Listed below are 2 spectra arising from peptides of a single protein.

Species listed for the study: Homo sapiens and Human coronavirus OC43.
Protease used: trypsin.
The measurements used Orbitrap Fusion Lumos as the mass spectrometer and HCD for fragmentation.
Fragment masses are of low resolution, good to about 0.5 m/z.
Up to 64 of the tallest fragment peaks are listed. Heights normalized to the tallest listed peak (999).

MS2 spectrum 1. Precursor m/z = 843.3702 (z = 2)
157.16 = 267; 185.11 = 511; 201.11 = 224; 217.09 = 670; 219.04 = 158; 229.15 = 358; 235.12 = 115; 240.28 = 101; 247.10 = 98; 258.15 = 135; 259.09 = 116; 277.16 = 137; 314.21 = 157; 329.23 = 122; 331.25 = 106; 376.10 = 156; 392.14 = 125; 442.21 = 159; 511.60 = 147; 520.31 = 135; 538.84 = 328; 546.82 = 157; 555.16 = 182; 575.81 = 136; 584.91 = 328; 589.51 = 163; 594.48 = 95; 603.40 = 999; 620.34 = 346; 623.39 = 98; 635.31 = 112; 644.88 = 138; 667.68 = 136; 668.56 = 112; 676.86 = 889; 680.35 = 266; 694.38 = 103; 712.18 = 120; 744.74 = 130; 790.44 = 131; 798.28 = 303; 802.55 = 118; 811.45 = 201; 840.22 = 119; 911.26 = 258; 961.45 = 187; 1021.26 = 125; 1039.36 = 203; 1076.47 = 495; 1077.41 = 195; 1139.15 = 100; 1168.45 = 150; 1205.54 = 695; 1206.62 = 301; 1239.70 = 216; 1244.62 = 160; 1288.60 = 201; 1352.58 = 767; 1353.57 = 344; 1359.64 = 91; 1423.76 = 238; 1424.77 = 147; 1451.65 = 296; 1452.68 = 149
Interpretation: LAEQAERYDEM[+15.9949]VES
Chance of being right: 0.99
Other possibilities: none in contention
Identified fragments: 235.12 (y2); 1244.62 (y10); 185.11 (b2); 314.21 (b3); 442.21 (b4); 798.28 (b7); 961.45 (b8); 1076.47 (b9); 538.84 (b9^2); 1205.54 (b10); 603.40 (b10^2); 1352.58 (b11); 676.86 (b11^2); 1451.65 (b12); 217.09 (y2-H2O); 157.16 (a2); 1077.41 (b9 isotope); 1206.62 (b10 isotope); 1353.57 (b11 isotope); 1452.68 (b12 isotope)

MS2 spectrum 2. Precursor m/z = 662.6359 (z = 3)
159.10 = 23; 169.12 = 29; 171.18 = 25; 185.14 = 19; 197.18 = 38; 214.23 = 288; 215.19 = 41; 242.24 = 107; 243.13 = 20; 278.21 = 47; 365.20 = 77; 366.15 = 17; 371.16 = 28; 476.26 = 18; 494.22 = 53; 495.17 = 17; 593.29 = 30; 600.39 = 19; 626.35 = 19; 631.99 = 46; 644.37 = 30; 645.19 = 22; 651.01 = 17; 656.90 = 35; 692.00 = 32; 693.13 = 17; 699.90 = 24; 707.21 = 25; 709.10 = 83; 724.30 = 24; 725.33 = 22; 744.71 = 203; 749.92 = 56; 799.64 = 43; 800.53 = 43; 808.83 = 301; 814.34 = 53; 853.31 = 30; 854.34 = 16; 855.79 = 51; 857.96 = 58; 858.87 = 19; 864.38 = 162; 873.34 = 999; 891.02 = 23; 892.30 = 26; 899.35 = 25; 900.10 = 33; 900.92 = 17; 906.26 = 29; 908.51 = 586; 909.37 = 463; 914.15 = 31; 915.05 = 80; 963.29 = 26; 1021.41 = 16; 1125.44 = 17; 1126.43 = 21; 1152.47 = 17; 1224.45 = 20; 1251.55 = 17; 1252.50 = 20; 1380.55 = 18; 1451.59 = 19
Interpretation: [+57.0215]-LAEQAERYDEMVESMK
Chance of being right: 0.85
Other possibilities: something else (confidence 0.15)
Identified fragments: 278.21 (y2); 365.20 (y3); 494.22 (y4); 593.29 (y5); 724.30 (y6); 853.31 (y7); 644.37 (y10^2); 709.10 (y11^2); 744.71 (y12^2); 808.83 (y13^2); 873.34 (y14^2); 908.51 (y15^2); 171.18 (b1); 242.24 (b2); 371.16 (b3); 631.99 (b10^2); 699.90 (y11-H2O^2); 214.23 (a2); 366.15 (y3 isotope); 495.17 (y4 isotope); 854.34 (y7 isotope)

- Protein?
  14-3-3 protein epsilon (YWHAE, P62258, Homo sapiens).

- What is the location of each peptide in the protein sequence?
  LAEQAERYDEMVES (13-26), LAEQAERYDEMVESMK (13-28).

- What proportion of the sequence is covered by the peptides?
  6% of the sequence (16 out of 255 residues).